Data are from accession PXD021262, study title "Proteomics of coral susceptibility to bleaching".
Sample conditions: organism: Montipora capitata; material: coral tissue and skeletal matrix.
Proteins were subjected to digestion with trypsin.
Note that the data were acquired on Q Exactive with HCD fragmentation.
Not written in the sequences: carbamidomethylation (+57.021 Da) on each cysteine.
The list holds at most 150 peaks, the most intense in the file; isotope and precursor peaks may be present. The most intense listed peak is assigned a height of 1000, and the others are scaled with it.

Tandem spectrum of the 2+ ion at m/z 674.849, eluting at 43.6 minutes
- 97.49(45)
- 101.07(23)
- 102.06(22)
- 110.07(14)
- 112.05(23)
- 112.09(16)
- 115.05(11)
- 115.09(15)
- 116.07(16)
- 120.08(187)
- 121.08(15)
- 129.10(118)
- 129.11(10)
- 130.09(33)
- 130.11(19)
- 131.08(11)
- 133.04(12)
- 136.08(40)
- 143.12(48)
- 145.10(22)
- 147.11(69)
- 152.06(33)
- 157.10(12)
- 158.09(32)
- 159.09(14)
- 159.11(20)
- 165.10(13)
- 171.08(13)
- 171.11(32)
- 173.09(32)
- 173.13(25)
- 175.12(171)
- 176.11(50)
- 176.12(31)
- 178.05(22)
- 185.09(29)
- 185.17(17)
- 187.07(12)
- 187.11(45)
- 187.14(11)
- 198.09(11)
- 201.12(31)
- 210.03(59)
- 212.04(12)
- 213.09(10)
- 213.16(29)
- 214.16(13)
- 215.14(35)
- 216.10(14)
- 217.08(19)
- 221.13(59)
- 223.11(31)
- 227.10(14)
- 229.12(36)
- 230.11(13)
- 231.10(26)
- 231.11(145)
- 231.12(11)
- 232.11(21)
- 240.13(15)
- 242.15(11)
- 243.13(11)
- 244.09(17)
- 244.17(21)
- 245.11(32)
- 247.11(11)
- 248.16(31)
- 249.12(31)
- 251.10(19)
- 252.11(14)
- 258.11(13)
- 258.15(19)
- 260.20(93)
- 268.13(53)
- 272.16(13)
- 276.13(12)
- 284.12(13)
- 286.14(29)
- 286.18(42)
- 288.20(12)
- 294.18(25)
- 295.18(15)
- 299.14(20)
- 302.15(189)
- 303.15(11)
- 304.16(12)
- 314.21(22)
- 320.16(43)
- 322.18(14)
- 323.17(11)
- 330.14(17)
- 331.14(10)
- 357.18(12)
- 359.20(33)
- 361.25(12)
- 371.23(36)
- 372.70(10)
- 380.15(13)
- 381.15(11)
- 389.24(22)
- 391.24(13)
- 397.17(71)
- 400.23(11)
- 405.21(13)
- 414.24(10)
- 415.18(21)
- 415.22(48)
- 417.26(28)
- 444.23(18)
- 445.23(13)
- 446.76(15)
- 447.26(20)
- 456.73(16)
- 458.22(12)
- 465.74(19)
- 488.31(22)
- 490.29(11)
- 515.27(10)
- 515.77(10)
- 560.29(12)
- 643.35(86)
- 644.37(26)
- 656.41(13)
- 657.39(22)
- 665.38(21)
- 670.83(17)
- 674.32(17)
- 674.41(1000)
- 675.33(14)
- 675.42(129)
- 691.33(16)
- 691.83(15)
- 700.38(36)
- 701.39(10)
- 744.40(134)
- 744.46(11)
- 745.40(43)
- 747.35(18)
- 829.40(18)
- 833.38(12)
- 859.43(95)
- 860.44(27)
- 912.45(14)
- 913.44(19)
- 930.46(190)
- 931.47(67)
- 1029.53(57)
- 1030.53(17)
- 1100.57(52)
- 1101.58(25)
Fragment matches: imm. E (102.06), imm. R-NH3 (112.09), imm. F (120.08), imm. F isotope (121.08), int AV-CO (143.12), int TA-CO (145.10), y1-NH3 (158.09), int AV (171.11), int TA (173.09), y1 (175.12), y1 isotope (176.12), int AD (187.07), int EN-CO (216.10), int DT (217.08), a2 (221.13), int PE (227.10), b2-H2O (231.11), int AVA (242.15), int EN (244.09), b2 (249.12), int TAV (272.16), int VAD (286.14), b3-H2O (302.15), b3-H2O isotope (303.15), b3 (320.16), int AVAD (357.18), y6++ (372.70), y3-NH3 (400.23), y3 (417.26), y8-H2O++ (456.73), y8++ (465.74), y9++ (515.27), y9++ isotope (515.77), y5 (643.35), y6 (744.40), y6 isotope (745.40), y7 (859.43), y7 isotope (860.44), y8-H2O (912.45), y8-NH3 (913.44), y8 (930.46), y8 isotope (931.47), y9 (1029.53), y9 isotope (1030.53), y10 (1100.57), y10 isotope (1101.58)
Peptide: FTAVADTPENKR
Confidence: very strong
Competing matches: -
Intensity explained: 38%
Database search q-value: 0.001
Precursor neutral mass: 1347.683 Da